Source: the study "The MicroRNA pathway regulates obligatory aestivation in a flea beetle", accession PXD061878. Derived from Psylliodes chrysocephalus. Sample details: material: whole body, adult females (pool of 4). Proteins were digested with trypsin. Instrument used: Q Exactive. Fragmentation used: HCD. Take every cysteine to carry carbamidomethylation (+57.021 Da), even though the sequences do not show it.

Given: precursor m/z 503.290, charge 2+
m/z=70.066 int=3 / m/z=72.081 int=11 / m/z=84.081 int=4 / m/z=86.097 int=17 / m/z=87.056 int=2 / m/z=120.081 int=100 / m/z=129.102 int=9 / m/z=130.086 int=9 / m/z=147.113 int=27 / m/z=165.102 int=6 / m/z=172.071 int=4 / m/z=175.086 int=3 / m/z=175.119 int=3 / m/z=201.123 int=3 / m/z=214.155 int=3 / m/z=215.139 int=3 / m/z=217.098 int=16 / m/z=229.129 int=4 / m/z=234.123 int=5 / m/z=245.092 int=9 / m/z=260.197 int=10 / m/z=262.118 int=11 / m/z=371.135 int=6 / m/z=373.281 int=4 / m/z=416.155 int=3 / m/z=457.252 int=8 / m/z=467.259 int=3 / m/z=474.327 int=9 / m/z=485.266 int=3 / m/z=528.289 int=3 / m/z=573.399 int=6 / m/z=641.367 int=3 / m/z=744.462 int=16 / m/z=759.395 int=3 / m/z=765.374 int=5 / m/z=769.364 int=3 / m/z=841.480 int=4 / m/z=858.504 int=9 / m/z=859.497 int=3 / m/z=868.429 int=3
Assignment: FNGNVTLIK 0.99
Mods: none | Matched intensity: 77% | Source protein: Fatty acid synthase (PSYICH_LOCUS15116, A0A9P0DBQ1) | Position in protein: 2319-2327 | Observed mass: 1004.565 Da | Order not fixed by the main ion series: G3-N4
Ion assignments: Imm-V 72.081, Imm-K-NH3 84.081, Imm-L/I 86.097, Imm-N 87.056, Imm-F 120.081, y1-H2O 129.102, y1-NH3 130.086, y1 147.113, internal-NG 172.071, internal-VT 201.123, internal-TL 215.139, a2 234.123, b2-NH3 245.092, y2 260.197, b2 262.118, y3 373.281, b4-NH3 416.155, y4 474.327, y5 573.399, y7 744.462, y8-NH3 841.480, y8 858.504